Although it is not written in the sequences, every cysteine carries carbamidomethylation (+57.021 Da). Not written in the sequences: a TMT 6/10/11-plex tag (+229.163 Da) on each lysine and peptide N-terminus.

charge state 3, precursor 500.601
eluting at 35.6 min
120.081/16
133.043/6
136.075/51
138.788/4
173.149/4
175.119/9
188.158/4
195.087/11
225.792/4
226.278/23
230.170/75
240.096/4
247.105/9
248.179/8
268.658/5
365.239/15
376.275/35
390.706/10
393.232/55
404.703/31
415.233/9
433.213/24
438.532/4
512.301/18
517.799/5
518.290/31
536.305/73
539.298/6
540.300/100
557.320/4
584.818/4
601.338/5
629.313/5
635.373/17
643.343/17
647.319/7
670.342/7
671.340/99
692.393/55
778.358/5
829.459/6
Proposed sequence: YFMHGVCK [0.99]
Bond coverage: 7 of 7
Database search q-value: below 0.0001
Precursor neutral mass: 1498.781 Da
Peak assignments: 120.081 (imm(F)) | 133.043 (imm(C(cam))) | 136.075 (imm(Y)) | 195.087 (int HG) | 230.170 (intact tag) | 268.658 (y2++) | 365.239 (a1+) | 376.275 (y1+) | 393.232 (b1+) | 404.703 (b4++) | 415.233 (y5++) | 433.213 (b5++) | 512.301 (a2+) | 536.305 (y2+) | 540.300 (b2+) | 635.373 (y3+) | 643.343 (a3+) | 671.340 (b3+) | 692.393 (y4+) | 829.459 (y5+)

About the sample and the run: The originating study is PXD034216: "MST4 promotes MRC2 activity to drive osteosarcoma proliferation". The sample comes from Homo sapiens. Experimental condition: strain: SaOS-2; material: osteosarcoma cells; tmt mix: MST4 overexpression and empty vector control, three replicates each. Protease for the digest: trypsin. Tandem mass spectra were obtained on Orbitrap Fusion by means of HCD fragmentation.